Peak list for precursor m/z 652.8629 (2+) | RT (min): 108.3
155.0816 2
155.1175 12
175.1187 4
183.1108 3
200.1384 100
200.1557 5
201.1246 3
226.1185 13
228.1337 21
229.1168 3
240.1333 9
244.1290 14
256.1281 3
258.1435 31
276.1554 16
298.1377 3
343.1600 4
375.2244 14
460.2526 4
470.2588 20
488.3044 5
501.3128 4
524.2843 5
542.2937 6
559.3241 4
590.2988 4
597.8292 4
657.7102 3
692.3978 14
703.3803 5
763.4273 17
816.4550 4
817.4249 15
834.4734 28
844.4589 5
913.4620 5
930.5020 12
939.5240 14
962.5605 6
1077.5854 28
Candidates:
#1 (+57.02)-GIDKAAGFLVEK [70%]
Assigned peaks:
155.0816 2 none
155.1175 12 none
175.1187 4 none
183.1108 3 none
200.1384 100 a2
200.1557 5 none
201.1246 3 ID-CO internal
226.1185 13 none
228.1337 21 b2
229.1168 3 ID internal
240.1333 9 none
244.1290 14 DK internal
256.1281 3 none
258.1435 31 y2-H2O
276.1554 16 y2
298.1377 3 none
343.1600 4 b3
375.2244 14 y3
460.2526 4 none
470.2588 20 none
488.3044 5 y4
501.3128 4 none
524.2843 5 b5-H2O
542.2937 6 b5
559.3241 4 none
590.2988 4 none
597.8292 4 none
657.7102 3 none
692.3978 14 y6
703.3803 5 none
763.4273 17 y7
816.4550 4 y8-H2O
817.4249 15 b8
834.4734 28 y8
844.4589 5 none
913.4620 5 b9-NH3
930.5020 12 b9
939.5240 14 none
962.5605 6 y9
1077.5854 28 y10

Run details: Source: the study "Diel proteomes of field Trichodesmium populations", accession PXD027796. The sample: organism: Trichodesmium; material: colonies of mixed morphology; setting: open ocean surface, subtropical Atlantic; extract: SDS protein extract, tryptic digest. The proteins had been digested by trypsin. These spectra were measured on Q Exactive HF.